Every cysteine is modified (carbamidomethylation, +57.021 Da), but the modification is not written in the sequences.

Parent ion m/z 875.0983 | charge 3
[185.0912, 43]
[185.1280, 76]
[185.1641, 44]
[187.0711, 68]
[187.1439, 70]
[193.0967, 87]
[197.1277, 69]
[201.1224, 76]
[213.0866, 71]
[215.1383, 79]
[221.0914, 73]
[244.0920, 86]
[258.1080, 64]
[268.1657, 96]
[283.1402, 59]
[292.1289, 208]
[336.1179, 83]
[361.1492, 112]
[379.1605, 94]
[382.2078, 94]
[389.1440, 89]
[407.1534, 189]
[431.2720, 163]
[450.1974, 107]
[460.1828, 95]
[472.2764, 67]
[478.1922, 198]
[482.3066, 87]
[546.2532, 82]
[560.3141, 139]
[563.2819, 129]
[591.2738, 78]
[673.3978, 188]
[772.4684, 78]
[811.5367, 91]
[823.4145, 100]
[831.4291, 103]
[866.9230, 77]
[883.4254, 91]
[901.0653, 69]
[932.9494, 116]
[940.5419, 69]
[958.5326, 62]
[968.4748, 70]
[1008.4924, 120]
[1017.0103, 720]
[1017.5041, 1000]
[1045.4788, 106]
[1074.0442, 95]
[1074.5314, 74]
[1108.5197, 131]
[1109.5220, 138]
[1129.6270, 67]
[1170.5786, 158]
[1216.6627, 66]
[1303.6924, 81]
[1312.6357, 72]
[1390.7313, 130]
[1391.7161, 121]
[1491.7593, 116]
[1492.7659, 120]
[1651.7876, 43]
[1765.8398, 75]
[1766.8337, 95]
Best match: AN[+0.9840]GYAIPAVNCTSSSTANAVLEAGRK (0.98)
PTMs: deamidation on N2; Formula: C109H179N33O40S; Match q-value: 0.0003; Precursor neutral mass: 2622.273 Da; Stretches of unproven order: A1-N2, T16-A19, A23-K26
Fragment annotation: [(187.0711, "b2"), (244.0920, "b3"), (258.1080, "int EAG"), (268.1657, "int PAV"), (292.1289, "int GYA"), (336.1179, "int N[+0.9840]GY"), (379.1605, "a4"), (382.2078, "int PAVN"), (389.1440, "b4-H2O"), (407.1534, "b4"), (431.2720, "y4"), (450.1974, "a5"), (460.1828, "b5-H2O"), (478.1922, "b5"), (560.3141, "y5"), (563.2819, "a6"), (591.2738, "b6"), (673.3978, "y6"), (772.4684, "y7"), (883.4254, "y17++"), (932.9494, "y18++"), (968.4748, "y19++"), (1008.4924, "y20-NH3++"), (1017.0103, "y20++"), (1017.5041, "y20++ isotope"), (1129.6270, "y11"), (1216.6627, "y12"), (1303.6924, "y13"), (1390.7313, "y14"), (1491.7593, "y15"), (1492.7659, "y15 isotope"), (1651.7876, "y16"), (1765.8398, "y17"), (1766.8337, "y17 isotope")]

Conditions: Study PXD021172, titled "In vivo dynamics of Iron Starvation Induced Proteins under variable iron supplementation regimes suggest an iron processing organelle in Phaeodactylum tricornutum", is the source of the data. Taxon: Phaeodactylum tricornutum. Sample details: material: cells. Digestion enzyme: trypsin. MS used: Q Exactive Plus.